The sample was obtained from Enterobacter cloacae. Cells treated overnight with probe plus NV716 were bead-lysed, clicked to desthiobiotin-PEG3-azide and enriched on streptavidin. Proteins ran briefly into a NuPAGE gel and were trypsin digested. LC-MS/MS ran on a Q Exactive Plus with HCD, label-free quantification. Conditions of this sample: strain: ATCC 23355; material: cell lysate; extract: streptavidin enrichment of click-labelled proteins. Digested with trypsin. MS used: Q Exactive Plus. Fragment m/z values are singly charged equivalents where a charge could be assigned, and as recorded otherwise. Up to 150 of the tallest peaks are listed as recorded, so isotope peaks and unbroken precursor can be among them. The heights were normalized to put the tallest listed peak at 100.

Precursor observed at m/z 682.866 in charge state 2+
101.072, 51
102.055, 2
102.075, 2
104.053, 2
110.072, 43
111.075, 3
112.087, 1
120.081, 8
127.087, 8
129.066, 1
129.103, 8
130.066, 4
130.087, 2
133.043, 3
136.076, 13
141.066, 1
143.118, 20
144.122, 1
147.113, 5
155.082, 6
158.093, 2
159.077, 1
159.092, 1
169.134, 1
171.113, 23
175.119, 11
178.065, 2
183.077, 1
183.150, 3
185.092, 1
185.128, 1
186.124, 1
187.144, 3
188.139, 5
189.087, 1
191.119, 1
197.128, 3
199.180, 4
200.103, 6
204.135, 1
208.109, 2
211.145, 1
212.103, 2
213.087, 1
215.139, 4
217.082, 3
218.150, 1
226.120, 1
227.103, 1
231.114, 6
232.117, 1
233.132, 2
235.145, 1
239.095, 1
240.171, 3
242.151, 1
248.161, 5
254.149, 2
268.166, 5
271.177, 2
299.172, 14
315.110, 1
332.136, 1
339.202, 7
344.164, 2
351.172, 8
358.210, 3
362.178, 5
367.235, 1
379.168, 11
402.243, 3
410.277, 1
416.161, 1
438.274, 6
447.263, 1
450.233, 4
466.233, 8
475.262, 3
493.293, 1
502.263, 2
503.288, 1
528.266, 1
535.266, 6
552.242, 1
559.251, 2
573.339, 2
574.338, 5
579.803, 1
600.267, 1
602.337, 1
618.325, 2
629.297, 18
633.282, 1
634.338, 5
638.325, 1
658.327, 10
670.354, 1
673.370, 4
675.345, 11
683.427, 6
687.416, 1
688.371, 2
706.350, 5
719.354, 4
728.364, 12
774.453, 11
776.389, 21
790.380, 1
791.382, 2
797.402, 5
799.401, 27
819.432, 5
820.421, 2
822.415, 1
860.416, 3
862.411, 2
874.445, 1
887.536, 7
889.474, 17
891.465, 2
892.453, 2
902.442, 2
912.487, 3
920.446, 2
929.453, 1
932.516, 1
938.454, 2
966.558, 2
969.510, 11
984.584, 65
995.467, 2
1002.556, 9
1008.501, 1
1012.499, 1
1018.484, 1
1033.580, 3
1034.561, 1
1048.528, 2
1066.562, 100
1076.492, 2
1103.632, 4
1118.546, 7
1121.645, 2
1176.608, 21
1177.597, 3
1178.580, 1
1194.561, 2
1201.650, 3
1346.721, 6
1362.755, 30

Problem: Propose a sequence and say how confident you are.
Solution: VAQPGIAVYSMTK
Assignment confidence: 0.99
Close rivals: none close

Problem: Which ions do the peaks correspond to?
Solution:
m/z 101.072: imm. Q
m/z 102.075: imm. Q isotope
m/z 104.053: imm. M
m/z 129.103: y1-H2O+
m/z 130.087: y1-NH3+
m/z 136.076: imm. Y
m/z 143.118: a2+
m/z 144.122: a2+ isotope
m/z 147.113: y1+
m/z 171.113: b2+
m/z 242.151: GIA internal
m/z 248.161: y2+
m/z 268.166: PGI internal
m/z 271.177: a3+
m/z 299.172: b3+
m/z 339.202: PGIA internal
m/z 362.178: y3-NH3+
m/z 438.274: PGIAV internal
m/z 447.263: IAVY internal
m/z 466.233: y4+
m/z 629.297: y5+
m/z 728.364: y6+
m/z 799.401: y7+
m/z 912.487: y8+
m/z 969.510: y9+
m/z 1066.562: y10+
m/z 1176.608: y11-H2O+

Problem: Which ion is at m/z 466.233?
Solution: That's y4+ at m/z 466.233, in other words the last 4 residues (SMTK), charge 1+.

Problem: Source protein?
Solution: 3-ketoacyl-ACP reductase (TUM16652_26600, A0ABD0BRU6), residues 148 to 160; number of other genes with the same peptide: 3.